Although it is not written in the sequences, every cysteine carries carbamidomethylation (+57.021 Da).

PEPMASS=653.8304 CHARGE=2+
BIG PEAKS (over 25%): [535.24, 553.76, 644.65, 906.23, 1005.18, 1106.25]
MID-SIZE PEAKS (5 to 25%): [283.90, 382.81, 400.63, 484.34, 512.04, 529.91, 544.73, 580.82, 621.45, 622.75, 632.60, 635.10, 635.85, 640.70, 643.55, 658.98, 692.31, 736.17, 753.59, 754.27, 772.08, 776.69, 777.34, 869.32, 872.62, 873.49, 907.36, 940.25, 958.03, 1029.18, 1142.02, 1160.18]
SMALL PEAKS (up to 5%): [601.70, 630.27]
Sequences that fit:
1. TVTVEEIN[Deamidated]AAMK: probable
Chemical formula: C55H95N13O21S; Precursor error: -1.8 ppm; Explained intensity: 75%; Bonds covered: 9 of 11; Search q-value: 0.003; Protein match: Glyceraldehyde-3-phosphate dehydrogenase (C8U37_105161, A0A2T5IN64); Species: Trichococcus patagoniensis; Observed mass: 1305.646 Da; Residues whose order the peaks leave open: T1-V2, N8-A9
Fragment assignments:
| m/z | ion |
|---|---|
| 283.90 | b3-H2O |
| 382.81 | b4-H2O |
| 512.04 | b5-H2O |
| 529.91 | b5 |
| 535.24 | y5 |
| 553.76 | y10^2 |
| 644.65 | p-H2O^2 |
| 658.98 | b6 |
| 754.27 | b7-H2O |
| 772.08 | b7 |
| 777.34 | y7 |
| 869.32 | b8-H2O |
| 906.23 | y8 |
| 907.36 | y8+i |
| 940.25 | b9-H2O |
| 958.03 | b9 |
| 1005.18 | y9 |
| 1029.18 | b10 |
| 1106.25 | y10 |
| 1160.18 | b11 |

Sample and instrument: The sample under study is from Trichococcus patagoniensis. Experimental condition: strain: DSM 18806T; material: cells; treatment: growth at 30 °C; extract: French press lysate, in-gel tryptic digest; fraction: gel slice c. enzyme=trypsin. Instrument: LTQ Orbitrap; fragmentation: CID. Fragments were measured at unit resolution, so match them within 0.5 m/z.